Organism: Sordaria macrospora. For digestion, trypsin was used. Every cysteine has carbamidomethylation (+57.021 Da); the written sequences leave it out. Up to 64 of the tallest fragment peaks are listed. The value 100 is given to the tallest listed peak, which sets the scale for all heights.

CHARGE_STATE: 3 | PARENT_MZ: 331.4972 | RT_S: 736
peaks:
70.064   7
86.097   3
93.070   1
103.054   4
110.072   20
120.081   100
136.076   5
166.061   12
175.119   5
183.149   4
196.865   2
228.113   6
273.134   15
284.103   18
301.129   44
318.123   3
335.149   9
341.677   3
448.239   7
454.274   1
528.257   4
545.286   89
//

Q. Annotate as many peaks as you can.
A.
- imm. P, 70.064
- imm. L/I, 86.097
- imm. H, 110.072
- imm. F, 120.081
- imm. Y, 136.076
- y1, 175.119
- b4^2, 273.134
- internal-YH, 301.129
- y2-17, 318.123
- y2, 335.149
- y5^2, 341.677
- y3, 448.239
- y4-17, 528.257
- y4, 545.286

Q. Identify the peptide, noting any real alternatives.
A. FYHPICR, probability 0.99